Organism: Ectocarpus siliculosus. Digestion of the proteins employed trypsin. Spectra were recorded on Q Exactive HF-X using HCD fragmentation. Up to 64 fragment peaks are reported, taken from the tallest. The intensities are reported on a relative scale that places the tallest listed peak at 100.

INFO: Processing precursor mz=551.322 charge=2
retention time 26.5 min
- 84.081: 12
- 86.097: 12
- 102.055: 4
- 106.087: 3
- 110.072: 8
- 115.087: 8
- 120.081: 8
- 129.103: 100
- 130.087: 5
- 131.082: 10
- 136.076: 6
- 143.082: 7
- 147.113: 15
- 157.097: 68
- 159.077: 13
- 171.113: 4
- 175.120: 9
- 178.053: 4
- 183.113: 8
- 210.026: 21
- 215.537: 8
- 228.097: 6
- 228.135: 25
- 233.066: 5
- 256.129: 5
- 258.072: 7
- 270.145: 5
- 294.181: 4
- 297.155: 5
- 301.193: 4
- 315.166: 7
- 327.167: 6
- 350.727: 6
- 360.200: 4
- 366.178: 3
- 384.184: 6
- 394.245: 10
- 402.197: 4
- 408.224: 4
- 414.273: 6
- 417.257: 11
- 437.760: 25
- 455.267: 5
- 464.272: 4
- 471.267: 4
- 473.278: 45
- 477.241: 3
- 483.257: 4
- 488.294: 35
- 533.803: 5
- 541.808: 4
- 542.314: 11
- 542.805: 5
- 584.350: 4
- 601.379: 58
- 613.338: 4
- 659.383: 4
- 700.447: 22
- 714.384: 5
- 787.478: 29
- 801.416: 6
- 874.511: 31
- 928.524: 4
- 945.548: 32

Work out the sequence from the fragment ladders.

Precursor m/z 551.322 at 2+ works out to 1100.629 Da neutral mass.

y series read C-terminus first; origin at water plus a proton (19.018):
y1 147.113: +128.095 = K
y3 417.257: +270.144 = a gap that fits N + R (order open)
y4 488.294: +71.037 = A
y5 601.379: +113.085 = L/I
y6 700.447: +99.068 = V
y7 787.478: +87.031 = S
y8 874.511: +87.033 = S
y9 945.548: +71.037 = A
Gap from the last y ion to MH+: 156.09 = a gap that fits R, or G + V (order open)

b ladder, read from the N-terminal end, beginning with a proton (1.007):
b ion 157.097: +156.090 = a gap that fits R, or G + V (order open)
b ion 228.135: +71.038 = A
b ion 315.166: +87.031 = S
b ion 402.197: +87.031 = S

Together the steps give <156.090>ASSVLA<270.144>K, with each open stretch written as its mass. Any L could be I.

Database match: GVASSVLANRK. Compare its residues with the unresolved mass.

156.090: GV, 156.090 by calculation
270.144: NR, 270.144 by calculation
Total: 1100.630 Da calculated, 1100.629 Da from the precursor.

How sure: confident, 99%
Explained peaks:
y1 147.113
y3 417.257
y4 488.294
y5 601.379
y5++ 301.193
y6 700.447
y6++ 350.727
y7 787.478
y7++ 394.245
y8 874.511
y8++ 437.760
y9 945.548
y9++ 473.278
b2 157.097
b3 228.135
b4 315.166
b5 402.197
y1-NH3 130.087
y4-NH3 471.267
y5-NH3 584.350
y9-NH3 928.524
y9-H2O++ 464.272
b4-H2O 297.155
b5-H2O 384.184
b6-H2O 483.257
a2 129.103
precursor-H2O++ 542.314
precursor-NH3++ 542.805
internal AS-CO 131.082
internal AS 159.077
internal VA 171.113
K-NH3 immonium 84.081
L/I immonium 86.097